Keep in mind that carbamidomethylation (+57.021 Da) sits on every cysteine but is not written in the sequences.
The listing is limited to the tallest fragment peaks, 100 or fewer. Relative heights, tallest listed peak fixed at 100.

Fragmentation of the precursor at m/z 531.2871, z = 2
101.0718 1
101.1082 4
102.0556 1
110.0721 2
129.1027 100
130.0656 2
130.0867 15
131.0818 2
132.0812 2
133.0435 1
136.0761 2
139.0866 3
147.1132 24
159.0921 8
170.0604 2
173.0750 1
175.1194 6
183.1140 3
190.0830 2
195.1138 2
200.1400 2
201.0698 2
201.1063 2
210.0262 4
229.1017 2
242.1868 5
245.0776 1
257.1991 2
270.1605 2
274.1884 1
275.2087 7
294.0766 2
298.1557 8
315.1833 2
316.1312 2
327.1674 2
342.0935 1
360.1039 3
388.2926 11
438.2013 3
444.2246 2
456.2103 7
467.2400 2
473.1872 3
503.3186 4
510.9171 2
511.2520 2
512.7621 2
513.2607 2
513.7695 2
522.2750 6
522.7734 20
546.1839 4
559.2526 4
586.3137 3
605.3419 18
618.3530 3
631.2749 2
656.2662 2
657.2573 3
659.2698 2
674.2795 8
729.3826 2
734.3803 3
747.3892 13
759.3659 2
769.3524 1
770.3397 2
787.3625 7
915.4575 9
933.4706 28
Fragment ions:
| m/z | ion |
|---|---|
| 147.1132 | y1 |
| 275.2087 | y2 |
| 388.2926 | y3 |
| 503.3186 | y4 |
| 618.3530 | y5 |
| 747.3892 | y6 |
| 933.4706 | y7 |
| 467.2400 | y7++ |
| 315.1833 | b2 |
| 444.2246 | b3 |
| 559.2526 | b4 |
| 674.2795 | b5 |
| 787.3625 | b6 |
| 915.4575 | b7 |
| 129.1027 | y1-H2O |
| 130.0867 | y1-NH3 |
| 257.1991 | y2-H2O |
| 729.3826 | y6-H2O |
| 298.1557 | b2-NH3 |
| 656.2662 | b5-H2O |
| 657.2573 | b5-NH3 |
| 769.3524 | b6-H2O |
| 770.3397 | b6-NH3 |
| 101.1082 | a1 |
| 759.3659 | a6 |
| 522.7734 | prec-NH3++ |
| 242.1868 | internal LK |
| 245.0776 | internal ED |
| 316.1312 | internal WE |
| 342.0935 | internal EDD-H2O |
| 360.1039 | internal EDD |
| 473.1872 | internal EDDL |
| 546.1839 | internal WEDD |
| 102.0556 | imm E |
| 159.0921 | imm W |
Suggested sequence: KWEDDLKK
P(correct): 0.99
Not ruled out: n/a
Modified residues: none
Formula: C48H76N12O15
Calculated monoisotopic mass: 1060.5553 Da
Bond coverage: 7 of 7
Taxon: Homo sapiens
Observed mass: 1060.560 Da
Order not fixed by the main ion series: none

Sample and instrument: Sample from Homo sapiens. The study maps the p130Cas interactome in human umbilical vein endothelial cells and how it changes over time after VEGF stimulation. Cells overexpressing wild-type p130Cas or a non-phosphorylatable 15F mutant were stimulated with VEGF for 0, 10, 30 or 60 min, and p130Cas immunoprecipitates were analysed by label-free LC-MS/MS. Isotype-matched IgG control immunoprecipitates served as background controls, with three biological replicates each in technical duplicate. The sample was digested using trypsin. The method of fragmentation was HCD.